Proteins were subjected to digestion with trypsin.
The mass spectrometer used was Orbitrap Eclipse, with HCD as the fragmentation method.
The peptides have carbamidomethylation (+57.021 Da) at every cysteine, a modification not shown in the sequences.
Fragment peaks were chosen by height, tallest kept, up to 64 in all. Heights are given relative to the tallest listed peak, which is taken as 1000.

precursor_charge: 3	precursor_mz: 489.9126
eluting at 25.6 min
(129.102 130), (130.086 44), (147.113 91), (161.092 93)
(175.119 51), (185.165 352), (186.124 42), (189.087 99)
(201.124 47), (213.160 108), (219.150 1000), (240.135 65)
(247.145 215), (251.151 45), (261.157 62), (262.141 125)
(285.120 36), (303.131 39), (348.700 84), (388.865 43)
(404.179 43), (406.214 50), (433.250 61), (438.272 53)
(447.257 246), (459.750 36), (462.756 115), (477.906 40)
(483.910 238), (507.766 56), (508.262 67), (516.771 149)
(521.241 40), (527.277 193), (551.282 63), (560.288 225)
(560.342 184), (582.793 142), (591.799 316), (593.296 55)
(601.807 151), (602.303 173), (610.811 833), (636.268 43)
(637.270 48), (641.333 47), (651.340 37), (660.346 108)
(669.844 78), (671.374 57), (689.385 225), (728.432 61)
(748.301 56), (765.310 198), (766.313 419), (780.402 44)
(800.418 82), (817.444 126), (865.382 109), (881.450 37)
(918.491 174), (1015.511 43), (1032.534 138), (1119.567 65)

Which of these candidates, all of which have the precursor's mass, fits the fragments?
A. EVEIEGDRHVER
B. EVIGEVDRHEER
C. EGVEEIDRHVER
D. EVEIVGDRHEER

Candidate C. Matched b and y ions stand at 5 for A, 3 for B, 9 for C and 3 for D.

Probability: 0.99
Peak annotations:
y1 175.119
y5^2 348.700
y6^2 406.214
y7^2 462.756
y8^2 527.277
y9^2 591.799
y10^2 641.333
y11^2 669.844
b10^2 582.793
prec-H2O^3 483.910
Likely also present: FVTSNTQELGKDK, charge 3, m/z 489.59; its peaks: y1 147.113, b2 247.145, y2 262.141, y4 447.257, y5 560.342, y6 689.385, y7 817.444, y8 918.491, y9 1032.534, y10 1119.567